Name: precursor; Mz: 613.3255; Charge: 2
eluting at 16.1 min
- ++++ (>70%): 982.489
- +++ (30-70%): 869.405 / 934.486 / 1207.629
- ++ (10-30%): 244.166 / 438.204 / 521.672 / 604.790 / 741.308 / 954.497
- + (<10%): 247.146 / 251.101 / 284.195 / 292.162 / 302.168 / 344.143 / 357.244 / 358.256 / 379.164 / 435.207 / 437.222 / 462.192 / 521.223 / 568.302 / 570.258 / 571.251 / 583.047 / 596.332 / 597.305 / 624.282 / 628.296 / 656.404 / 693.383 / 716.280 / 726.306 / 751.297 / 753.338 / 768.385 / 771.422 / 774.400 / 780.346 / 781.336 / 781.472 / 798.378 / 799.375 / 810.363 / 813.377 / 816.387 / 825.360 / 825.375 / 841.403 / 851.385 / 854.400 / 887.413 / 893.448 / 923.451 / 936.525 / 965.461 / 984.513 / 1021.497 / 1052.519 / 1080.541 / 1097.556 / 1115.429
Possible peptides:
1. KYYDEVAIPK 99%
PTMs: none; Monoisotopic mass: 1224.6390 Da; Precursor error: -2.1 ppm; Matched intensity: 53%; Cleavages seen: 7 of 9; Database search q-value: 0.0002; Neutral mass: 1224.636 Da; Residues whose order the peaks leave open: E5-V6, P9-K10
Ions assigned:
244.166: y2
284.195: internal-VAI
292.162: b2
344.143: internal-DEV
357.244: y3
435.207: b7(2+)
437.222: b3-H2O
438.204: b3-NH3
570.258: b4
656.404: y6
771.422: y7
780.346: b6-H2O
781.336: b6-NH3
798.378: b6
851.385: b7-H2O
869.405: b7
934.486: y8
954.497: a8
965.461: b8-NH3
982.489: b8
1080.541: y9-NH3
1097.556: y9

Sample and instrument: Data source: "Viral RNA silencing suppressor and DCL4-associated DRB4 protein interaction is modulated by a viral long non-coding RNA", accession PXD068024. The sample was sourced from Nicotiana benthamiana. Conditions of this sample: material: leaf; treatment: TurboID-EYFP-p14 (bait); extract: streptavidin enrichment of biotinylated proteins; dose: 200 µM biotin; time: 40 h post-infiltration plus 6 h biotin; method: timsTOF Pro 2, DDA. The protease here was trypsin.